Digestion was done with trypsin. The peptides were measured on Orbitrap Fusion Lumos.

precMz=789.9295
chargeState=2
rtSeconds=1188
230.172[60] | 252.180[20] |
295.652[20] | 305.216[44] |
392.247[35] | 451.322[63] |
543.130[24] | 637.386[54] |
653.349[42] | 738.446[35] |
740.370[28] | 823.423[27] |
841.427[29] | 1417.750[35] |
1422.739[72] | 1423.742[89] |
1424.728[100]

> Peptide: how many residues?
10 residues.

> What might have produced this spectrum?
[TMTpro]-SSSSSTTGEK[TMTpro]
Est. probability: 0.99

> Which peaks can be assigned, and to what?
451.322 y(1); 637.386 y(3); 738.446 y(4); 392.247 b(1); 653.349 b(4); 740.370 b(5); 841.427 b(6); 823.423 b(6)-18; 305.216 tag ion

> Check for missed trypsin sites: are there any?
The peptide contains none.

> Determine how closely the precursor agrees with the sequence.
Compared with the calculated m/z (789.9270), the error amounts to +3.2 ppm.

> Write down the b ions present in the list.
b1, b4, b5 and b6.